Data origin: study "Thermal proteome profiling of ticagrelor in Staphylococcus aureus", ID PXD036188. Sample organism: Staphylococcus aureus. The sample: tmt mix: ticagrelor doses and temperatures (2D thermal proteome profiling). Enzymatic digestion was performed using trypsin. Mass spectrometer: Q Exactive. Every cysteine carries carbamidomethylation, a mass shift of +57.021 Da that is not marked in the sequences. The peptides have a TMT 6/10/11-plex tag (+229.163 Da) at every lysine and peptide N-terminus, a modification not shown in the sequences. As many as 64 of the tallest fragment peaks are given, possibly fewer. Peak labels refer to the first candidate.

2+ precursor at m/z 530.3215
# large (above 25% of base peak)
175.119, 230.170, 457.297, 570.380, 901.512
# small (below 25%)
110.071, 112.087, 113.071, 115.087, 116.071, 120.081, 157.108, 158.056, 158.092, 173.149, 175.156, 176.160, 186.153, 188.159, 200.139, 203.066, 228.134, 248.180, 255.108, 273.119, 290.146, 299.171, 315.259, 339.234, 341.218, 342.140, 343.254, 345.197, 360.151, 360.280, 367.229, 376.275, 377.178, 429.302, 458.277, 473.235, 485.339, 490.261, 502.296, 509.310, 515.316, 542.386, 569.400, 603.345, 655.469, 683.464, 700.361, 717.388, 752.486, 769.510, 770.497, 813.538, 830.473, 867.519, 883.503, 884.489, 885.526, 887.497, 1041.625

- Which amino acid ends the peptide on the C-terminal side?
  Arginine [R].

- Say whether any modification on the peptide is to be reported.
  Negative.

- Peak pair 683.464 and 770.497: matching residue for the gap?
  The gap is 87.033, which matches serine (S), residue mass 87.032.

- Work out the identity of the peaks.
  175.119 [y(1) +R], 290.146 [y(2) +D], 377.178 [y(3) +S], 490.261 [y(4) +I], 603.345 [y(5) +I], 717.388 [y(6) +N], 343.254 [b(1) +L], 457.297 [b(2) +N], 570.380 [b(3) +I], 683.464 [b(4) +I], 770.497 [b(5) +S], 885.526 [b(6) +D], 157.108 [y(1)-H2O], 158.092 [y(1)-NH3], 273.119 [y(2)-NH3], 360.151 [y(3)-NH3], 473.235 [y(4)-NH3], 700.361 [y(6)-NH3], 752.486 [b(5)-H2O], 867.519 [b(6)-H2O], 315.259 [a(1)], 429.302 [a(2)], 542.386 [a(3)], 655.469 [a(4)], 200.139 [internal-NI-CO], 203.066 [internal-SD], 228.134 [internal-NI], 341.218 [internal-NII], 112.087 [Imm-R-NH3], 230.170 [cleaved tag]

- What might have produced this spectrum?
  LNIISDR
Confidence: 0.99
Next best: -

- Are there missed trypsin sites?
  The peptide contains none.

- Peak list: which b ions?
  b1, b2, b3, b4, b5 and b6.